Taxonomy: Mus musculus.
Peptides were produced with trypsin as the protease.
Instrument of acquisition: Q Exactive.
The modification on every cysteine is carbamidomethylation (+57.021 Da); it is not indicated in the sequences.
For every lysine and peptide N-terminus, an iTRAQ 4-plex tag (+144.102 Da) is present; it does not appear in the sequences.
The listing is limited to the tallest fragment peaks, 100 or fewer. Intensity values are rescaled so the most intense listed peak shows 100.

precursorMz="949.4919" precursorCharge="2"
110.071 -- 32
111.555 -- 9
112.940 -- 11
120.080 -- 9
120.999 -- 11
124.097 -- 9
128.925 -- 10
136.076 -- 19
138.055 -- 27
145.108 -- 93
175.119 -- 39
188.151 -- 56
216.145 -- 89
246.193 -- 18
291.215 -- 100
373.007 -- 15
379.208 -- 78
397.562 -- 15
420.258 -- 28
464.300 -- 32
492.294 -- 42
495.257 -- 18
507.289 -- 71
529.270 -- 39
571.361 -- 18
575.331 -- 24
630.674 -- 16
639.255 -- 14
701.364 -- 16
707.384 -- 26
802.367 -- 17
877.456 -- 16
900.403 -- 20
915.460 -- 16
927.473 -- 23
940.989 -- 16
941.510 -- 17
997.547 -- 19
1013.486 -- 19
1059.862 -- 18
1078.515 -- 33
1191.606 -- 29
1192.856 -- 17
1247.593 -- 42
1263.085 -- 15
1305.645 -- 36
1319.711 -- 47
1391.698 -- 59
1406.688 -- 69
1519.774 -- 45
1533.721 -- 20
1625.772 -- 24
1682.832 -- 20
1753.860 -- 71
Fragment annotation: imm Y = 136.076, whole tag = 145.108, a1+ = 188.151, b1+ = 216.145, y1+ = 291.215, b2+ = 379.208, y2+ = 420.258, a3+ = 464.300, b3+ = 492.294, y3+ = 507.289, b4-H2O+ = 575.331, b5+ = 707.384, y6+ = 802.367, y7+ = 915.460, y8+ = 1078.515, y9+ = 1191.606, y10+ = 1305.645, b11+ = 1391.698, y11+ = 1406.688, y12+ = 1519.774, y13+ = 1682.832
Ranked matches:
1. AYLTNLYLSADSEK, carrying a sodium ion in place of a proton (+21.982 Da) at an undetermined site (highly likely)
Protein match: Cytosolic 5'-nucleotidase 1B (Nt5c1b, Q91YE9) | Residues: 382-395 | Organism: Mus musculus | Precursor neutral mass: 1896.969 Da